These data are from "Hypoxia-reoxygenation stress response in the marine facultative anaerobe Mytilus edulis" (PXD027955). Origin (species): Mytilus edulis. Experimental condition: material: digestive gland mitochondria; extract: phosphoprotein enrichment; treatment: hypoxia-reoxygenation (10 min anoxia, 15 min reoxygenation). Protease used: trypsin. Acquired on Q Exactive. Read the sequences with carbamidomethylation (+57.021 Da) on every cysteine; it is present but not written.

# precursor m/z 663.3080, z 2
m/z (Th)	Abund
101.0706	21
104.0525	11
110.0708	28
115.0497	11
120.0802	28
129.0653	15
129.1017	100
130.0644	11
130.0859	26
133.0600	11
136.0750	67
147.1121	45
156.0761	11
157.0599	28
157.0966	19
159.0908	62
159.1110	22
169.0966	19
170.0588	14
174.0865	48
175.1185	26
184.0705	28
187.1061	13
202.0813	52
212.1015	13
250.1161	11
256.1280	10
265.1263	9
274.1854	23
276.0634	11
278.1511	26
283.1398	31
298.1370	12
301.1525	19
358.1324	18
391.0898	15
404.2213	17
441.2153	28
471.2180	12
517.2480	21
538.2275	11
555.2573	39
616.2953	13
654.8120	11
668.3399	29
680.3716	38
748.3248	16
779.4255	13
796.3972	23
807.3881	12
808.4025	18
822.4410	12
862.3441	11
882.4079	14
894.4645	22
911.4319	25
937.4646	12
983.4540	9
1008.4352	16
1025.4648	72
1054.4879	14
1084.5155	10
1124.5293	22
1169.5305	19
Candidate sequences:
- NSVNDQLNYMK - 99%
Mods: none
Precursor error: -5.1 ppm
Intensity explained: 56%
Source protein: Asl1-like glycosyl hydrolase catalytic domain-containing protein (MEDL_15371, A0A8S3QYJ2)
Species: Mytilus edulis
Residues whose order the peaks leave open: N1-S2
Ion assignments: 101.0706 = imm(Q), 104.0525 = imm(M), 129.1017 = y1-H2O, 130.0859 = y1-NH3, 136.0750 = imm(Y), 147.1121 = y1, 159.1110 = internal-SV-CO, 169.0966 = internal-SV-H2O, 174.0865 = a2, 184.0705 = b2-H2O, 187.1061 = internal-SV, 202.0813 = b2, 278.1511 = y2, 283.1398 = b3-H2O, 301.1525 = b3, 358.1324 = internal-NDQ, 441.2153 = y3, 471.2180 = internal-NDQL, 538.2275 = y4-NH3, 555.2573 = y4, 668.3399 = y5, 796.3972 = y6, 911.4319 = y7, 1008.4352 = y8-NH3, 1025.4648 = y8, 1124.5293 = y9